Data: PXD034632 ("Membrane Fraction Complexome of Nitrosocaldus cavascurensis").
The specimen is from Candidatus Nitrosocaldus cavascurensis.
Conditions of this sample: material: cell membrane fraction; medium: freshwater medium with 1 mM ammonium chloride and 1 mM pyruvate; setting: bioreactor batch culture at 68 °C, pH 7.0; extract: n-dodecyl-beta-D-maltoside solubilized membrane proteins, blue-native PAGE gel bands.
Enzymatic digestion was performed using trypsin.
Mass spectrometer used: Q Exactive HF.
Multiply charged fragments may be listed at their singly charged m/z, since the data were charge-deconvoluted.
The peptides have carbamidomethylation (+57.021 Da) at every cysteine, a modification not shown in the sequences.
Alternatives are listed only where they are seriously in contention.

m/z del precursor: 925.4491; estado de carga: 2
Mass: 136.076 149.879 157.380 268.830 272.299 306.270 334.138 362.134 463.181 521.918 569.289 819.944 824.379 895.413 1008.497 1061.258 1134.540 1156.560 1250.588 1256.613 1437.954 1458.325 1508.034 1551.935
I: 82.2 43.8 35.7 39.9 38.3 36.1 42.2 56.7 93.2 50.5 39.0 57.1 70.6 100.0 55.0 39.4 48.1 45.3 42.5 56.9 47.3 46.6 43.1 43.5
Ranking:
  ESYTITFLAAQDTDFK (0.90)
Modified residues: none | Molecular formula: C84H124N18O29 | Calculated monoisotopic mass: 1848.8782 Da | Precursor error: +3.0 ppm | Bond coverage: 4 of 15 | From protein: Putative Surface associated S-layer protein (NCAV_0187, A0A2K5AP30) | Protein's organism: Candidatus Nitrosocaldus
Annotation: 136.08 is immonium Y, 362.13 is b3-H2O, 463.18 is b4-H2O, 569.29 is y10-H2O 2+, 824.38 is y7, 895.41 is y8, 1008.50 is y9, 1256.61 is y11